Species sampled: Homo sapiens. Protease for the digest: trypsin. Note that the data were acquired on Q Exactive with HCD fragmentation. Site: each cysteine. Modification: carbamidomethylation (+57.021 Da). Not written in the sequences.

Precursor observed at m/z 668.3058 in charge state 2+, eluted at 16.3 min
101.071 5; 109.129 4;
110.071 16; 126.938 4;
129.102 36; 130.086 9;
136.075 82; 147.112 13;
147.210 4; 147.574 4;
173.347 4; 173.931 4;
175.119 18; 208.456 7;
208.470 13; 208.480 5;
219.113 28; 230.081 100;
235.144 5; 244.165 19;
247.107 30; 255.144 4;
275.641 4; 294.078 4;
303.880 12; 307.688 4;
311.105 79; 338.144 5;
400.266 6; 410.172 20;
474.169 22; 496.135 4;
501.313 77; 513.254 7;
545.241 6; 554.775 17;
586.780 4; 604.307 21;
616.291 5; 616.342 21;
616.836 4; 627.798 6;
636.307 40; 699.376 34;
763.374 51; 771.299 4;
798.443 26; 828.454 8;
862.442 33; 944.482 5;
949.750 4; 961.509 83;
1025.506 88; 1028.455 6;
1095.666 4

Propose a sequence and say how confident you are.
YM[Oxidation]YVM[Oxidation]DTRPK [0.99]

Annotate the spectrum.
- 129.102: y(1)-H2O
- 130.086: y(1)-NH3
- 136.075: immonium Y
- 147.112: y(1)
- 244.165: y(2)
- 247.107: b(2)-CH4SO
- 311.105: b(2)
- 400.266: y(3)
- 410.172: b(3)-CH4SO
- 474.169: b(3)
- 501.313: y(4)
- 513.254: y(8)^2
- 554.775: y(9)-CH4SO^2
- 586.780: y(9)^2
- 616.342: y(5)
- 636.307: prec-CH4SO^2
- 699.376: y(6)-CH4SO
- 763.374: y(6)
- 771.299: b(6)-CH4SO
- 798.443: y(7)-CH4SO
- 862.442: y(7)
- 961.509: y(8)-CH4SO
- 1025.506: y(8)
- 1028.455: b(8)-CH4SO

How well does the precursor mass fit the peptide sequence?
With a calculated m/z of 668.3072, the error comes to -2.1 ppm.